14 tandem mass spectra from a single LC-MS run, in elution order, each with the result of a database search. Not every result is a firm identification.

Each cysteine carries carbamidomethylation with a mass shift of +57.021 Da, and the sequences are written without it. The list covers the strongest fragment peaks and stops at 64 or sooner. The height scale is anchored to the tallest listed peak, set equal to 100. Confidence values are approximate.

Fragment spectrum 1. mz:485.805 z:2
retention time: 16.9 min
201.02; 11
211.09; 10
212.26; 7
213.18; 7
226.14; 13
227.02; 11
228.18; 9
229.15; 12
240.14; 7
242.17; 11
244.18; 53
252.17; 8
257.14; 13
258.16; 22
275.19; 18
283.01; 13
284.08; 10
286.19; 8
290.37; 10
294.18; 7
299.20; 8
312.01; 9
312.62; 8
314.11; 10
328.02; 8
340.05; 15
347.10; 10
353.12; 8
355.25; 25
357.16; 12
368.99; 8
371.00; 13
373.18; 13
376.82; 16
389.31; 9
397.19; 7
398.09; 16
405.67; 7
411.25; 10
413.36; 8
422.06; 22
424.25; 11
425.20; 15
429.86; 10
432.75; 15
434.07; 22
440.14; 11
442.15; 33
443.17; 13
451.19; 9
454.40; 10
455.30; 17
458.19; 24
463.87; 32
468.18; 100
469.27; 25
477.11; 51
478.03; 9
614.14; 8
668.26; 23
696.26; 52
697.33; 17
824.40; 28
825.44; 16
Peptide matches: unidentified

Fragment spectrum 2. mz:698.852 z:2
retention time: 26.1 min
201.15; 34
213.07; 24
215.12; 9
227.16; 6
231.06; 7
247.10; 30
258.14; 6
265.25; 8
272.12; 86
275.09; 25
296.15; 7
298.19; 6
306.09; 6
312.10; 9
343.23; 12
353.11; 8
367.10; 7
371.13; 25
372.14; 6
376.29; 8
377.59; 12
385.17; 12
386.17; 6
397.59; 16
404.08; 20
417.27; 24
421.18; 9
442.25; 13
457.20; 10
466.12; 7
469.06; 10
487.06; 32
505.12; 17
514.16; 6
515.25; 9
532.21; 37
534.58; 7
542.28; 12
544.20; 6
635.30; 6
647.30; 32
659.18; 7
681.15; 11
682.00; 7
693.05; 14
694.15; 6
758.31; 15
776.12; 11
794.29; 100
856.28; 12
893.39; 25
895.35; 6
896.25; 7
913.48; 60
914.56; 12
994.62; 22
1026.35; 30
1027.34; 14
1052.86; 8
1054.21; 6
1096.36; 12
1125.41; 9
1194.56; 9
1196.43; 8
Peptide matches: {"GEIAYTKEEAASK": "30%"}
Matched peaks:
  272.12 a3
  343.23 a4
  353.11 b4-H2O
  371.13 b4
  372.14 b4 isotope
  376.29 y4
  505.12 y5
  635.30 b6
  1026.35 y9
  1027.34 y9 isotope

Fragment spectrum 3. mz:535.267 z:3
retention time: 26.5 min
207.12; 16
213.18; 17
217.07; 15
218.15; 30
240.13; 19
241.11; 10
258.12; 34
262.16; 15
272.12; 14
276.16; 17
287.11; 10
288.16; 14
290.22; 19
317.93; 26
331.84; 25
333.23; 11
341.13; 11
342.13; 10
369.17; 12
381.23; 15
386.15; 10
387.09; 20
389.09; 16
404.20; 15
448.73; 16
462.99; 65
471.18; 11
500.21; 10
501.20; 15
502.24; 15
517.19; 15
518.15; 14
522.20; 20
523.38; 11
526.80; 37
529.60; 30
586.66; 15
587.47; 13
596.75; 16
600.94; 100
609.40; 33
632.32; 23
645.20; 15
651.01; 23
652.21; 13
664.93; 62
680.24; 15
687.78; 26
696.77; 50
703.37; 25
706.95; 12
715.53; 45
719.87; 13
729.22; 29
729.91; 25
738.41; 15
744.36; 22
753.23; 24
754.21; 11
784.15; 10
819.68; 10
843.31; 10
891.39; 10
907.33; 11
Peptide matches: {"RRGYEVYFEQEK": "85%"}
Matched peaks:
  276.16 y2
  381.23 b6²⁺
  404.20 y3
  462.99 b7²⁺
  529.60 precursor-H2O³⁺
  600.94 b9²⁺
  664.93 b10²⁺
  680.24 y5
  843.31 y6

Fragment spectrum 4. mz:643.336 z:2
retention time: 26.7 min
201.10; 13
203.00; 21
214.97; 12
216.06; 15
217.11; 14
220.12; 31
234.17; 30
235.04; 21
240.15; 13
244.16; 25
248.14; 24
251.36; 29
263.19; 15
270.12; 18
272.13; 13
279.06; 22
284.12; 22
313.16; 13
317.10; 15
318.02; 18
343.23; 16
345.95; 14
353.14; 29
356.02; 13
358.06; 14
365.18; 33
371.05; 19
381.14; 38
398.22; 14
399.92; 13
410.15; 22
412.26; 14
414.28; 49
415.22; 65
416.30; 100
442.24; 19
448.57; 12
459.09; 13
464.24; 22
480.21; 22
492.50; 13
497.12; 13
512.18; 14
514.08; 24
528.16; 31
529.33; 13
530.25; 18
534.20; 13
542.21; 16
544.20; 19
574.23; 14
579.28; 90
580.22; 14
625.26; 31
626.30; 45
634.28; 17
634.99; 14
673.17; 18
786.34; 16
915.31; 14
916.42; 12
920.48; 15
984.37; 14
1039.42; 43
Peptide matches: not identified

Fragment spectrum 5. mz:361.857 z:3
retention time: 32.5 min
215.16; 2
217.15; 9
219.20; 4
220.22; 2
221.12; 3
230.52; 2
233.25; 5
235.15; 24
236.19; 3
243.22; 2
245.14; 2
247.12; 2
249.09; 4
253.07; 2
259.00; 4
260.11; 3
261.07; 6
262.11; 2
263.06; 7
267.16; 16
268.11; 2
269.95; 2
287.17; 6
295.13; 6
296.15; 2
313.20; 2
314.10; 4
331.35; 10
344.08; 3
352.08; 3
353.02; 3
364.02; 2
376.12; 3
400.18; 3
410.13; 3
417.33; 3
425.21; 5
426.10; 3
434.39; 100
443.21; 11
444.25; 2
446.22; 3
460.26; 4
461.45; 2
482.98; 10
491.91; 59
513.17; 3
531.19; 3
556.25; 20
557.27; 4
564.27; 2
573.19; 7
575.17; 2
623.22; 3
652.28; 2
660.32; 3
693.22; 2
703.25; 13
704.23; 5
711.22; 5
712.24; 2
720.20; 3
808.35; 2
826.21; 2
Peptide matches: {"TDFFLERR": "95%"}
Matched peaks:
  217.15 b2
  287.17 y4²⁺
  331.35 y2
  434.39 y6²⁺
  443.21 y3-NH3
  444.25 y3-NH3 isotope
  460.26 y3
  482.98 y7-H2O²⁺
  491.91 y7²⁺
  556.25 y4-NH3
  557.27 y4-NH3 isotope

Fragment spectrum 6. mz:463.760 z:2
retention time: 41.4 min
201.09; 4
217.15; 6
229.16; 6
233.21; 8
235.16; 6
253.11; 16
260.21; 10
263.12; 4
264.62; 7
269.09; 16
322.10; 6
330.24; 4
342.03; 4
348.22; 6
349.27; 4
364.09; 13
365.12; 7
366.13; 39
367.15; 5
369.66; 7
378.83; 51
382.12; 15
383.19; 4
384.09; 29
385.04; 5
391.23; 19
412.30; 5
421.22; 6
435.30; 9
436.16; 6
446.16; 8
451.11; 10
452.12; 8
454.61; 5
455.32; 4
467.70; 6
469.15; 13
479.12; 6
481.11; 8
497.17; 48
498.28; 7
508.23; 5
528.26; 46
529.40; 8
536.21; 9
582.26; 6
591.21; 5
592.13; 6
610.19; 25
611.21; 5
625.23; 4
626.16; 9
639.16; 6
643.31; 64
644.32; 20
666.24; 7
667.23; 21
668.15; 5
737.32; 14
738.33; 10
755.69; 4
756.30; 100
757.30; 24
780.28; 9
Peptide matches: no reliable match

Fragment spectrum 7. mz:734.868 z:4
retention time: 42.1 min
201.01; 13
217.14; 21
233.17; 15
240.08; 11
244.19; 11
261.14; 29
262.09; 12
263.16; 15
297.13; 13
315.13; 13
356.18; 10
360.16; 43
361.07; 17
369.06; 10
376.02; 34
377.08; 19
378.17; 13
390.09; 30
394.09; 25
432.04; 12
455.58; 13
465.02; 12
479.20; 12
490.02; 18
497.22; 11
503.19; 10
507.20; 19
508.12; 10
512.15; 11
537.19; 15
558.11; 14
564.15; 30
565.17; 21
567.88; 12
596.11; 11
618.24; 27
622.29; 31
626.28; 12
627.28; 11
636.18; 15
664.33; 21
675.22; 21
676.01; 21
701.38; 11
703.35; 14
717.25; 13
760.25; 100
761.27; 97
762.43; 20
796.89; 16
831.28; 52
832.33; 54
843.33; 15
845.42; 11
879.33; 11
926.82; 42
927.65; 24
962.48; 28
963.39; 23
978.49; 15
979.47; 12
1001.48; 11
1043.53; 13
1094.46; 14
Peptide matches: {"SVEEQQAAELPYEIPHHVNIDFSKR": "95%"}
Matched peaks:
  390.09 y3
  490.02 y8²⁺
  537.19 y4
  701.38 b6
  796.89 y13²⁺
  843.33 b8
  879.33 y7
  926.82 y15²⁺
  978.49 y8
  979.47 y8 isotope

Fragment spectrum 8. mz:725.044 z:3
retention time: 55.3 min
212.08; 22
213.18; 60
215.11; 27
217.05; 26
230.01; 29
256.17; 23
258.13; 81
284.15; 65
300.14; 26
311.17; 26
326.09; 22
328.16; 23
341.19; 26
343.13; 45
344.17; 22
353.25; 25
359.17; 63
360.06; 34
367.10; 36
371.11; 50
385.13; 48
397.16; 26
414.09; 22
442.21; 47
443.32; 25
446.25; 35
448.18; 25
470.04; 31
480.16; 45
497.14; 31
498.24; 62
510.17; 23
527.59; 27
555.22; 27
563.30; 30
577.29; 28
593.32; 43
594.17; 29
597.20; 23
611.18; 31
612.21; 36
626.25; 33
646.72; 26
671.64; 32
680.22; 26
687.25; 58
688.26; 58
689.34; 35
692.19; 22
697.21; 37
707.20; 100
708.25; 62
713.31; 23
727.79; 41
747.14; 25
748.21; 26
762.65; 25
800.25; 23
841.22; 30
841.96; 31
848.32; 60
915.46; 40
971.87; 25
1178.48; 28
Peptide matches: unknown

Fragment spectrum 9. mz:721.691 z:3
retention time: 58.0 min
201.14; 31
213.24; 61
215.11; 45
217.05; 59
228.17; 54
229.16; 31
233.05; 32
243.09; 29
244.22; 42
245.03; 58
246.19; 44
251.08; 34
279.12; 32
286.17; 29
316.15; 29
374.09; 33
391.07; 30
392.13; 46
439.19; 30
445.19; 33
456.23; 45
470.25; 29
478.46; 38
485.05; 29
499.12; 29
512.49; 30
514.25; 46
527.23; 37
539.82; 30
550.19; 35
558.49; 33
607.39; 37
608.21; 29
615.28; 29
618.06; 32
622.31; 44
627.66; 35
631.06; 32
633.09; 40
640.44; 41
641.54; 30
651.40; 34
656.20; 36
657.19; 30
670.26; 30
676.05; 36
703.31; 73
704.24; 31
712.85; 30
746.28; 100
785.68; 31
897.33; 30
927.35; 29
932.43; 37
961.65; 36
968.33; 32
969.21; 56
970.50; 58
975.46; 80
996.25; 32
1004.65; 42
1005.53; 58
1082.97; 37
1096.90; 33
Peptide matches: unassigned

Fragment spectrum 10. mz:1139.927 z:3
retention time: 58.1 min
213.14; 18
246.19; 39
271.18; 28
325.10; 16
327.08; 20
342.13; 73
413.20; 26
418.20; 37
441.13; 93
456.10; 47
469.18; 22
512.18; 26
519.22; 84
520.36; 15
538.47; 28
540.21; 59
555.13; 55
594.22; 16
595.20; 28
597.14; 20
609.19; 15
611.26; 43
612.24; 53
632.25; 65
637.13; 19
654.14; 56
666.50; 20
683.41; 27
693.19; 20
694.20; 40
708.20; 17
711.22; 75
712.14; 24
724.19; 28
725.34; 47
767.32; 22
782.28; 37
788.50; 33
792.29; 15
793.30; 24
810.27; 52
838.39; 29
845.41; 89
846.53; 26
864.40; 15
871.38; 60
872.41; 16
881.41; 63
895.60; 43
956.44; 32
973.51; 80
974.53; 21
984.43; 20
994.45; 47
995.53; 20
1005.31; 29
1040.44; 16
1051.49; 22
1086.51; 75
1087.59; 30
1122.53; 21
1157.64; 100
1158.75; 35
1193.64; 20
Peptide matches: no confident match

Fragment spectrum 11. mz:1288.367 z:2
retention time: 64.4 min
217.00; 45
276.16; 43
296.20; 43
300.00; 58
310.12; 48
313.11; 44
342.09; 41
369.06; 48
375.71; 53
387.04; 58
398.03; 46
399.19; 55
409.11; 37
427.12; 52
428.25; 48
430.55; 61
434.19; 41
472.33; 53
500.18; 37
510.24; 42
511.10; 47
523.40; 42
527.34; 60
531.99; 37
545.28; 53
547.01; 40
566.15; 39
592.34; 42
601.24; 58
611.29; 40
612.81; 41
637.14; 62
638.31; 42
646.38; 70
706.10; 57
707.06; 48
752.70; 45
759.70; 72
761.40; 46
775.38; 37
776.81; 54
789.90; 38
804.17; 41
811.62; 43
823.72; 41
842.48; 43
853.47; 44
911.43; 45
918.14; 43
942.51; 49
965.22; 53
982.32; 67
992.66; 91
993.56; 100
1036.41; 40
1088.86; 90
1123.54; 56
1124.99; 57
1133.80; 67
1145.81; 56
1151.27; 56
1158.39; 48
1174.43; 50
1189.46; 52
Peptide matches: no reliable match

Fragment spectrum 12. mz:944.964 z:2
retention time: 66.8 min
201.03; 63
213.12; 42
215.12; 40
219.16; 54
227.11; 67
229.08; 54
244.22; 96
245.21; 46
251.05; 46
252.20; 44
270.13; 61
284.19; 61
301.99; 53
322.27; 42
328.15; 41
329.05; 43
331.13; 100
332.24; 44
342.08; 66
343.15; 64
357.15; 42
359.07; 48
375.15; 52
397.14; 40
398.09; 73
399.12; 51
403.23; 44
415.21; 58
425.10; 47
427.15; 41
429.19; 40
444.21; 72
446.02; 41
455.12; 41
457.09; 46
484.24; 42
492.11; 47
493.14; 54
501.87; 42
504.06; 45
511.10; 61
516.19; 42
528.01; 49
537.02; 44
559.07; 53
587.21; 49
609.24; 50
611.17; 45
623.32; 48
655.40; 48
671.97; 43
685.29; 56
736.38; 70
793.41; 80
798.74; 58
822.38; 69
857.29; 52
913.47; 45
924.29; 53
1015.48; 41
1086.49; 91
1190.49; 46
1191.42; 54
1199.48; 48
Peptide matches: {"ERETWNAKETPSGAQGK": "45%"}
Matched peaks:
  397.14 b3-H2O
  403.23 y4
  415.21 b3
  501.87 y10²⁺
  516.19 b4
  1015.48 b8

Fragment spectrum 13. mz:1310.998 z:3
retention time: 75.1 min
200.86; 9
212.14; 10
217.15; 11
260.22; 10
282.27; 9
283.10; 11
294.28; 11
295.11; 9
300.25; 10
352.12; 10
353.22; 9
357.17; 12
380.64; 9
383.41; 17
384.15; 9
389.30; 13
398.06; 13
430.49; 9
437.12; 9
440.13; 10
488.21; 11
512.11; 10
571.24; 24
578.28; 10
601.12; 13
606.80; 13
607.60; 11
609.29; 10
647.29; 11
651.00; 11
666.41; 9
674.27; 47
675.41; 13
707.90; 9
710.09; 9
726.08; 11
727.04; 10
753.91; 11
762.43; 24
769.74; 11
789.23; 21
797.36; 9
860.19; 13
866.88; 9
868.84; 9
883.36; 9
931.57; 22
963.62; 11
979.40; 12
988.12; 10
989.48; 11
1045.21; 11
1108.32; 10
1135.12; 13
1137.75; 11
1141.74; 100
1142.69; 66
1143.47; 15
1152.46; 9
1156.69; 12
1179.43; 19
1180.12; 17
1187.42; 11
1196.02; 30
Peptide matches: not identified

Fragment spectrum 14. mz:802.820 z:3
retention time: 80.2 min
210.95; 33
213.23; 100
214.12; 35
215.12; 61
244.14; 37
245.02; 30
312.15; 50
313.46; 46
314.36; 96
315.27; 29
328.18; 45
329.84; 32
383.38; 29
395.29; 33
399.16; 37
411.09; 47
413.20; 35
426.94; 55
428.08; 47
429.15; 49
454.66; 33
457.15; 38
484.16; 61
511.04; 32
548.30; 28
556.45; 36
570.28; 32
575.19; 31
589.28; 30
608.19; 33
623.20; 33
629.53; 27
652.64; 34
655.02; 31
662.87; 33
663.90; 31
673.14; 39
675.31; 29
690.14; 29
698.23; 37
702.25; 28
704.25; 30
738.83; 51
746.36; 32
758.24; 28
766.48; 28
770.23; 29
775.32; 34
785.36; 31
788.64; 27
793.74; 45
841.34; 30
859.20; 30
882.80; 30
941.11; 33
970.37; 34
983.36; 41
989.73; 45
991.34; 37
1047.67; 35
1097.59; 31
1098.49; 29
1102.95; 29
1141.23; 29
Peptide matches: unassigned

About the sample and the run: The sample material stems from Bacillus subtilis subsp. subtilis NCIB 3610 = ATCC 6051 = DSM 10. Cell pellets lysed in 6 M guanidine HCl with heating, methanol precipitation, reduction/alkylation (TCEP/CAA) in urea, overnight trypsin digestion, Strata-X desalting; peptides analysed by nanoLC-MS/MS on Orbitrap instruments. Protease: trypsin. The data were collected using HCD fragmentation. Fragments were measured at unit resolution, so match them within 0.5 m/z.